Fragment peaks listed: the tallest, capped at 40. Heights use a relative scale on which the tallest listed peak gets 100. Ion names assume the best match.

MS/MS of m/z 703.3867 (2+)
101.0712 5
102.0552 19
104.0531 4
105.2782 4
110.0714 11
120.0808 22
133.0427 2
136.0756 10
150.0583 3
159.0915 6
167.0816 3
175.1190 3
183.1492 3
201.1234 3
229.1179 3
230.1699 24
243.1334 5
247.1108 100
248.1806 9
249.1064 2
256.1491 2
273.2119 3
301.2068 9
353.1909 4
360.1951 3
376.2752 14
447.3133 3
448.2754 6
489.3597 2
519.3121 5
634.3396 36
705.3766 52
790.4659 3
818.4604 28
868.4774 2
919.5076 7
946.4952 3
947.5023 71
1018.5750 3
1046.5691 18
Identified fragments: 150.0583 [y1], 247.1108 [y2], 360.1951 [y3], 301.2068 [b1], 448.2754 [b2], 519.3121 [b3], 634.3396 [b4], 705.3766 [b5], 818.4604 [b6], 947.5023 [b7], 1046.5691 [b8], 273.2119 [a1], 790.4659 [a6], 919.5076 [a7], 1018.5750 [a8], 201.1234 [int EV-CO], 229.1179 [int EV], 243.1334 [int LE], 102.0552 [Imm-E], 104.0531 [Imm-M], 120.0808 [Imm-F], 230.1699 [intact tag]
Match: [TMT6plex]-AFADALEVIPM, confident
Elemental formula: C62[13C]4H105N12[15N]O18S | Error: +4.5 ppm | Explained intensity: 83% | Observed mass: 1404.759 Da | Peptide ends: one end was not made by the enzyme | Order not shown by the fragments: none

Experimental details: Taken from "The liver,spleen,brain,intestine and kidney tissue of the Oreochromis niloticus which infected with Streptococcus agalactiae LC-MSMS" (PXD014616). Derived from Oreochromis niloticus niloticus. The sample: fraction: 10. Enzyme used for proteolysis: trypsin. The fragmentation method was HCD, and the measurements were made on Q Exactive.